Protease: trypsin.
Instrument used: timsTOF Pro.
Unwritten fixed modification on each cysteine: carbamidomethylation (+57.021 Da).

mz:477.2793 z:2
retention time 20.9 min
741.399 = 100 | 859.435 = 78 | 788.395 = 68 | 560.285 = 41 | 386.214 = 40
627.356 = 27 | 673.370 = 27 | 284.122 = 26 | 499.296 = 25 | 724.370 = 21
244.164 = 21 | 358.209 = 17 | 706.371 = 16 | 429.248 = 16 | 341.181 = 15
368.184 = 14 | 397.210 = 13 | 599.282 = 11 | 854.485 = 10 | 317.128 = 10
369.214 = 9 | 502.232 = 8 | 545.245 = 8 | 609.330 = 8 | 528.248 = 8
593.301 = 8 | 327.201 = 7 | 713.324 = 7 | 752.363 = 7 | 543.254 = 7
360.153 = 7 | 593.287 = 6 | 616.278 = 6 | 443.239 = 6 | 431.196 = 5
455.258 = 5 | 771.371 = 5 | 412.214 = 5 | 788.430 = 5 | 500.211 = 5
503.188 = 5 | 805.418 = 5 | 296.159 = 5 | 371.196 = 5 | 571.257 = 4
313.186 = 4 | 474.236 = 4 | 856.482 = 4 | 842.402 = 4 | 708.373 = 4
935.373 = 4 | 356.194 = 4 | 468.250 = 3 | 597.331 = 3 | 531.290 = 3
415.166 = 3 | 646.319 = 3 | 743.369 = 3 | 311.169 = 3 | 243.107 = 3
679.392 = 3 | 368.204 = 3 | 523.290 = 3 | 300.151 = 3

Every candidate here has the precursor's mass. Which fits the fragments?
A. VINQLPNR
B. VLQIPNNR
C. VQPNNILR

Result: A, VINQLPNR. Matched b and y ions stand at 7 for A, 2 for B and 1 for C.

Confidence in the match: 99%
Annotated peaks:
327.201 → b3
356.194 → internal-INQ
368.204 → y3-H2O
386.214 → y3
455.258 → b4
499.296 → y4
627.356 → y5
724.370 → y6-NH3
741.399 → y6
854.485 → y7